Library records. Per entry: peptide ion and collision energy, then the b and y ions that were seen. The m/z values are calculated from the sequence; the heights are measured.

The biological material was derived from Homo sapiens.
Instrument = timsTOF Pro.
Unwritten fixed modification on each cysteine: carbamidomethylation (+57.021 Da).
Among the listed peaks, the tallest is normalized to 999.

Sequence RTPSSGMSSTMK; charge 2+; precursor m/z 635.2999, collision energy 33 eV
379.201,999 (y3+)
529.273,894 (b5+)
586.294,715 (b6+)
717.335,305 (b7+)
828.359,494 (y8+)
891.399,725 (b9+)
992.447,389 (b10+)
1113.491,536 (y11+)
1123.487,242 (b11+)

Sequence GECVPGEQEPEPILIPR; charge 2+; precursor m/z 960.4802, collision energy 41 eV
272.172,607 (y2+)
347.102,462 (b3+)
385.256,336 (y3+)
446.170,371 (b4+)
498.340,999 (y4+)
543.223,281 (b5+)
600.245,331 (b6+)
708.477,522 (y6+)
729.287,547 (b7+)
857.346,291 (b8+)
934.572,753 (y8+)
986.388,552 (b9+)
1063.615,211 (y9+)
1191.673,371 (y10+)
1212.484,186 (b11+)
1320.716,266 (y11+)
1474.790,512 (y13+)
1535.705,336 (b14+)

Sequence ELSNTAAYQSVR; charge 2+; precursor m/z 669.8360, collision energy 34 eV
243.134,241 (b2+)
330.166,148 (b3+)
361.219,259 (y3+)
444.209,206 (b4+)
489.278,408 (y4+)
545.257,127 (b5+)
616.294,224 (b6+)
652.341,621 (y5+)
687.331,119 (b7+)
723.378,999 (y6+)
794.416,780 (y7+)
895.463,329 (y8+)
978.453,114 (b9+)
1009.506,175 (y9+)
1065.485,65 (b10+)
1096.538,696 (y10+)
1164.553,73 (b11+)
1209.622,67 (y11+)

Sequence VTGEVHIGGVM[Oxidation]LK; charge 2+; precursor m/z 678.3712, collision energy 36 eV
387.187,999 (b4+)
620.344,793 (y6+)
623.315,348 (b6+)
733.428,702 (y7+)
736.399,574 (b7+)
793.420,400 (b8+)
850.442,406 (b9+)
870.487,213 (y8+)
969.555,445 (y9+)
1155.619,142 (y11+)
1256.667,316 (y12+)

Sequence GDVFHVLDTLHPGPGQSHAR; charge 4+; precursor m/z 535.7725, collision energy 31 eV
376.694,975 (y7++)
383.215,497 (y3+)
419.193,520 (b4+)
453.731,860 (y9++)
470.247,660 (y4+)
522.260,684 (y10++)
556.251,430 (b5+)
598.306,630 (y5+)
629.326,642 (y12++)
655.320,509 (b6+)
655.327,581 (y6+)
666.341,490 (b12++)
686.839,969 (y13++)
694.852,357 (b13++)
743.378,520 (b14++)
743.381,442 (y14++)
752.380,472 (y7+)
768.404,466 (b7+)
792.916,551 (y15++)
809.401,599 (y8+)
861.445,551 (y16++)
883.431,315 (b8+)
906.454,999 (y9+)
934.979,182 (y17++)
984.479,630 (b9+)
984.514,54 (y18++)
1043.513,666 (y10+)
1097.563,527 (b10+)
1234.621,339 (b11+)

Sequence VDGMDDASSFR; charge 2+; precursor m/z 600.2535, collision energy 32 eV
215.103,285 (b2+)
272.124,320 (b3+)
496.251,575 (y4+)
518.192,506 (b5+)
567.289,735 (y5+)
682.315,636 (y6+)
797.342,999 (y7+)
928.383,87 (y8+)
985.404,735 (y9+)
1100.431,363 (y10+)

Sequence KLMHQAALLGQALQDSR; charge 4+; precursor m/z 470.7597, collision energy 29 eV
242.186,586 (b2+)
262.151,632 (y2+)
355.194,451 (b6++)
377.178,432 (y3+)
390.713,999 (b7++)
447.255,219 (b8++)
505.237,760 (y4+)
510.286,683 (b4+)
618.321,438 (y5+)
689.358,877 (y6+)
709.381,793 (b6+)
780.419,793 (b7+)
817.416,548 (y7+)
893.503,354 (b8+)
1006.587,458 (b9+)
1063.608,213 (b10+)

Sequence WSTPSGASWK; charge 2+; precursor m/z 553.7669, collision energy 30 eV
420.224,410 (y3+)
491.261,376 (y4+)
548.283,544 (y5+)
635.315,724 (y6+)
732.367,999 (y7+)
833.415,786 (y8+)
920.447,959 (y9+)

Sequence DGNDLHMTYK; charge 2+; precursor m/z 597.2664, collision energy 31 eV
287.099,867 (b3+)
402.126,652 (b4+)
411.224,999 (y3+)
515.210,619 (b5+)
542.264,206 (y4+)
652.269,586 (b6+)
679.323,446 (y5+)
783.309,388 (b7+)
792.407,371 (y6+)
884.357,627 (b8+)
907.434,892 (y7+)
1047.420,719 (b9+)

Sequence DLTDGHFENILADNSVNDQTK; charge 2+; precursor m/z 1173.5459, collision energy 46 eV
605.289,424 (y5+)
639.273,815 (b6+)
791.389,999 (y7+)
905.432,663 (y8+)
915.384,160 (b8+)
1091.496,80 (y10+)
1204.580,408 (y11+)

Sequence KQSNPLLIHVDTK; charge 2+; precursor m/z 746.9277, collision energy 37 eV
363.187,521 (y3+)
462.256,935 (y4+)
555.289,765 (b5+)
599.315,999 (y5+)
668.373,776 (b6+)
712.399,563 (y6+)
781.457,574 (b7+)
825.483,882 (y7+)
894.541,786 (b8+)
938.567,893 (y8+)
1035.620,797 (y9+)
1149.663,839 (y10+)
1236.695,595 (y11+)
1245.695,468 (b11+)

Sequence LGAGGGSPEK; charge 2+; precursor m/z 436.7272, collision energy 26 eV
276.155,999 (y2+)
373.208,339 (y3+)
460.240,423 (y4+)
517.262,497 (y5+)
574.283,406 (y6+)
631.305,604 (y7+)
702.342,344 (y8+)
759.363,401 (y9+)